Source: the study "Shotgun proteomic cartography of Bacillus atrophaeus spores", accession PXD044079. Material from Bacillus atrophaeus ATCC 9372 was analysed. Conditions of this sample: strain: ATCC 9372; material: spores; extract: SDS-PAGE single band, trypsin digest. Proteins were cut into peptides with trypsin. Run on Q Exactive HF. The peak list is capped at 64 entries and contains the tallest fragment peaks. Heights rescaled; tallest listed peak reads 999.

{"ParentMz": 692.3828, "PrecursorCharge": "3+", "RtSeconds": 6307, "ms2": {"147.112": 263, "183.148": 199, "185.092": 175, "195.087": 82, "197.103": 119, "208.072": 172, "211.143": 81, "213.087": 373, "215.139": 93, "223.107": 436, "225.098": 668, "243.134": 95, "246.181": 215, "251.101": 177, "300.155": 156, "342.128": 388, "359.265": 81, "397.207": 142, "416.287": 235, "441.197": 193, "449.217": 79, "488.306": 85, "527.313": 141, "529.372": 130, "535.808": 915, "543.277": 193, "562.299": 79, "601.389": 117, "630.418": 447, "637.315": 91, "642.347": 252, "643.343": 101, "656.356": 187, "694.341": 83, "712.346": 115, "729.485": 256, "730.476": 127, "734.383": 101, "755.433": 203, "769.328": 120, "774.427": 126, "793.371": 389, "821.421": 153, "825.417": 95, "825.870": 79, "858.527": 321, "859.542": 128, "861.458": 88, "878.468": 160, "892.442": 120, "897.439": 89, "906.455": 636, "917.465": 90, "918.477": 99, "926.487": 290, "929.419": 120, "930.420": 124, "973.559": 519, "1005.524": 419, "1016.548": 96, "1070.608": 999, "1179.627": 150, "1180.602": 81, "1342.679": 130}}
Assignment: SYIDKGELVPDEVTIGIVK [0.99]
Mods: none; Monoisotopic mass: 2074.1198 Da; Mass error: +3.3 ppm; Protein match: Adenylate kinase (adk, A0ABN3ZL80); Protein positions: 51-69; Neutral mass: 2074.127 Da; Stretches of unproven order: S1-Y2, I3-E7
Interpreted peaks:
y1 147.112
internal PD-CO 185.092
internal PD 213.087
internal TI 215.139
a2 223.107
internal EL 243.134
y2 246.181
b2 251.101
internal GEL 300.155
internal PDE 342.128
y3 359.265
y4 416.287
internal VPDE 441.197
y5 529.372
y10 2+ 535.808
b10-NH3 2+ 543.277
y6 630.418
y7 729.485
b7 793.371
b15-H2O 2+ 821.421
y8 858.527
b8 906.455
y9 973.559
b9 1005.524
y10 1070.608